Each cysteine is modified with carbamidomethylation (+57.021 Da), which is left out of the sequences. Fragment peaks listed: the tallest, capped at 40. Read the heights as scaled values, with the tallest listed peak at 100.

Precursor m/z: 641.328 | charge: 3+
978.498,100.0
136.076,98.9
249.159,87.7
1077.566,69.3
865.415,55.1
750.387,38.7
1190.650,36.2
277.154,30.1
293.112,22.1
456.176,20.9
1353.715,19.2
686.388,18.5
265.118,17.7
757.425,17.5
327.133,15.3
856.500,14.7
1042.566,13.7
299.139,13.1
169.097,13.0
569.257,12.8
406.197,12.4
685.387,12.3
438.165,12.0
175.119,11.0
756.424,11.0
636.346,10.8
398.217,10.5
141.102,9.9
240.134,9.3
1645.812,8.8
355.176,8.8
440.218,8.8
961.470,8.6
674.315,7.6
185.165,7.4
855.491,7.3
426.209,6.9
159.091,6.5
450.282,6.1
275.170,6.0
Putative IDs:
1) YIEYYLVLDNGEFKR	confident, 99%
Calculated monoisotopic mass: 1920.9622 Da; Cleavages seen: 11 of 14; Observed mass: 1920.962 Da
Explained peaks:
Imm-Y	136.076
y1	175.119
a2	249.159
internal EY-CO	265.118
b2	277.154
internal EY	293.112
internal YY-CO	299.139
internal YY	327.133
b3	406.197
internal EYY-H2O	438.165
internal YYL	440.218
y3	450.282
internal EYY	456.176
b4	569.257
y5	636.346
y6	750.387
y7	865.415
y8-NH3	961.470
y8	978.498
y9	1077.566
y10	1190.650
y11	1353.715
y13	1645.812

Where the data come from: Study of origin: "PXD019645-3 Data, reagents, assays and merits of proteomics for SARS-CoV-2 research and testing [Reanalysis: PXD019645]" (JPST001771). The sample: material: cells. Proteins were digested with trypsin. MS instrument: Orbitrap Fusion Lumos.